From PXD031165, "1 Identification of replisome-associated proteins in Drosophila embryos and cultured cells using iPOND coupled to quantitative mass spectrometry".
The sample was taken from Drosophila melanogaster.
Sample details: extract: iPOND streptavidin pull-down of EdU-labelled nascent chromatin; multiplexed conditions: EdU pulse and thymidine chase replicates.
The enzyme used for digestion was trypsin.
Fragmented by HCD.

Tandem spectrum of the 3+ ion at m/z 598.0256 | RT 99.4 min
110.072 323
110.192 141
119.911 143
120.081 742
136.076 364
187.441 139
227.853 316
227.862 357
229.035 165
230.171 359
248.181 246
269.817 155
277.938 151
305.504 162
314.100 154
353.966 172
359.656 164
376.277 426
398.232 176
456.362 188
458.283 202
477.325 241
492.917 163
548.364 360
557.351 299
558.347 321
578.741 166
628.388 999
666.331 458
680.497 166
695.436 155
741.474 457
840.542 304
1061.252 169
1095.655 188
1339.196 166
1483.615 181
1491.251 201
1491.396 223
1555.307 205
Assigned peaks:
376.277 → y1 +K[+229.1629]
477.325 → y2 +T
548.364 → y3 +A
695.436 → y4 +F
458.283 → b2 +[+229.1629]-DL
557.351 → b3 +V
628.388 → b4 +A
741.474 → b5 +I
840.542 → b6 +V
120.081 → imm F
230.171 → intact tag
ID: [+229.1629]-DLVAIVEQFATK[+229.1629]
Estimated confidence: 99%
Also possible: none
Elemental formula: C77[13C]8H140N16[15N]2O23
Theoretical neutral mass: 1791.0548 Da
Matched intensity: 43%
Cleavages seen: 9 of 11
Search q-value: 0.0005
Organism: Drosophila melanogaster
Residues the ladder does not order: D1-L2, E7-Q8